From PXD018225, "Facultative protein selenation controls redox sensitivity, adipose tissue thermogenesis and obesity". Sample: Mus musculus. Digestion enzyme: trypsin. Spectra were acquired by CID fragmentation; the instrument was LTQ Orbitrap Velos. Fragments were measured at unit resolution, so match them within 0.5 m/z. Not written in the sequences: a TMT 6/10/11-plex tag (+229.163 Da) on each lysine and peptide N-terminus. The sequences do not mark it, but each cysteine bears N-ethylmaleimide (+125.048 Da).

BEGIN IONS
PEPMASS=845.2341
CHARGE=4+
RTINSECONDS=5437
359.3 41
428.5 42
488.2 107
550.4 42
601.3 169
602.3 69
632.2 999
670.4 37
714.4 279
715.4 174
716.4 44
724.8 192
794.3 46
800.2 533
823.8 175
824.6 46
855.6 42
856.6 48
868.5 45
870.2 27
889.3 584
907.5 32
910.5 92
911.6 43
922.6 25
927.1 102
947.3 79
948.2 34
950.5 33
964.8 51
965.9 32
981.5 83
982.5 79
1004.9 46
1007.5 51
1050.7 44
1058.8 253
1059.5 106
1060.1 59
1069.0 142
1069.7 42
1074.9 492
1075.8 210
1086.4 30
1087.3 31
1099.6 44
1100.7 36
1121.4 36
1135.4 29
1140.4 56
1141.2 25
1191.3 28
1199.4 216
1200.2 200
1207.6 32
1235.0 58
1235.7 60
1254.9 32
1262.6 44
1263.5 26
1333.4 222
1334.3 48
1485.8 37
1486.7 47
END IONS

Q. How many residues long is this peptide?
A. Residues: 23.

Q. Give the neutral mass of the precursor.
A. Using (m/z − 1.00728) × 4, the mass is 3376.907 Da.

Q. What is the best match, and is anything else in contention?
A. EEIIPVAPEYDKSGEYPFPLIKR, probability 99%

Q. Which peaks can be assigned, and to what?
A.
- y5, 855.6
- y7, 1099.6
- y7²⁺, 550.4
- y12²⁺, 947.3
- y16²⁺, 1199.4
- y16³⁺, 800.2
- y17³⁺, 823.8
- b1, 359.3
- b2, 488.2
- b3, 601.3
- b4, 714.4
- b6, 910.5
- b7, 981.5
- b9, 1207.6
- b11, 1485.8
- b15²⁺, 1058.8
- b22³⁺, 1069.0
- y8²⁺ or y12³⁺, 632.2
- y10²⁺ or y14³⁺, 724.8
- b3 iso1, 602.3
- b6 iso1, 911.6
- y7 iso1, 1100.7

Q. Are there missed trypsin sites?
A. No cut occurred after K12 and K22, so the count is 2.

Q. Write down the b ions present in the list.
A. b1, b2, b3, b4, b6, b7, b9, b11, b15 and b22.